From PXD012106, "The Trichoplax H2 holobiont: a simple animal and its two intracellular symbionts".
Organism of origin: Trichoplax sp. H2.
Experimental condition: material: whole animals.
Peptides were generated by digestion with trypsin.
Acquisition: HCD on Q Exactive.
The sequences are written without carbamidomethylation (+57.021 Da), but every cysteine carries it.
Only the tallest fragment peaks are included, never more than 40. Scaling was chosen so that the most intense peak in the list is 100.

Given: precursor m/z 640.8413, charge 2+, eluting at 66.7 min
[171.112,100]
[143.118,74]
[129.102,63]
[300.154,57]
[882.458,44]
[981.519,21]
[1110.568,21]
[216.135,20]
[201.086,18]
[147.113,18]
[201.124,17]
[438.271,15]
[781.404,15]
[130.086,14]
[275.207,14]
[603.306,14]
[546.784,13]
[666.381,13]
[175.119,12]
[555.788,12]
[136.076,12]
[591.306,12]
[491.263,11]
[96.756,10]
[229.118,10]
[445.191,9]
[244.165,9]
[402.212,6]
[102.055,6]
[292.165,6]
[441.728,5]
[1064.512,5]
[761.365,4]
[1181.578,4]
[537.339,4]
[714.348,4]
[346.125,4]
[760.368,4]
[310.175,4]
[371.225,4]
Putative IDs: {"VAEVTDEVYKK": "99%"}
Modified residues: none
Monoisotopic mass: 1279.6660 Da
Cleavages seen: 10 of 10
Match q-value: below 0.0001
Protein: Acetyl-CoA carboxylase (TRIADDRAFT_22916, B3RSH2)
Residues: 179-189
Order taken from the database: none
Assignments: 102.055 (E immonium), 129.102 (y1-H2O), 130.086 (y1-NH3), 136.076 (Y immonium), 143.118 (a2), 147.113 (y1), 171.112 (b2), 201.086 (int. AE), 201.124 (int. VT), 229.118 (int. EV), 275.207 (y2), 292.165 (int. YK), 300.154 (b3), 346.125 (int. TDE), 438.271 (y3), 441.728 (y7^2), 445.191 (int. EVTD), 491.263 (y8^2), 537.339 (y4), 546.784 (y9-H2O^2), 555.788 (y9^2), 591.306 (y10^2), 666.381 (y5), 781.404 (y6), 882.458 (y7), 981.519 (y8), 1110.568 (y9)